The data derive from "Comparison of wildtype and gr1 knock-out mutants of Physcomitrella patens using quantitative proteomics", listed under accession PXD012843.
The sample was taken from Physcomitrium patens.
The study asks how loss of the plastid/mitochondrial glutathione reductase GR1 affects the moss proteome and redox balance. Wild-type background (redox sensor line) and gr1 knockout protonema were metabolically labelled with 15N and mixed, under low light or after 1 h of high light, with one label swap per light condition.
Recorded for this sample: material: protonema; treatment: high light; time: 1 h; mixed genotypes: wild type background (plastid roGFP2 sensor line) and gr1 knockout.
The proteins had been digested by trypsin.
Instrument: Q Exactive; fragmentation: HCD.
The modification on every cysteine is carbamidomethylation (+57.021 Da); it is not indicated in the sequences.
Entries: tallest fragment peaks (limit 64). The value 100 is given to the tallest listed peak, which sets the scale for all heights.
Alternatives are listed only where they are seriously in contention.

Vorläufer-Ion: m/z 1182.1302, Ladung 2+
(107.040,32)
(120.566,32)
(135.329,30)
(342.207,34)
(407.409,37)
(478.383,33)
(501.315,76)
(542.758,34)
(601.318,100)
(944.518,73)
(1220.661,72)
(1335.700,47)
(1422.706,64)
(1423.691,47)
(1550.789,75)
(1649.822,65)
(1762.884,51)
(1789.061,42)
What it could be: {"ATSDLLLVQSDLYTVQDGAVVR": "very likely"}
Modifications: none | Elemental formula: C103H171N27O36 | Theoretical neutral mass: 2362.2380 Da | Backbone bonds with an ion: 8 of 21 | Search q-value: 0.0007 | Source protein: UTP--glucose-1-phosphate uridylyltransferase (LOC112290168, A0A2K1L6A2) | Protein positions: 370-391
Fragment annotation: y5 = 501.315; b6 = 601.318; y9 = 944.518; y11 = 1220.661; y12 = 1335.700; y13 = 1422.706; y14 = 1550.789; y15 = 1649.822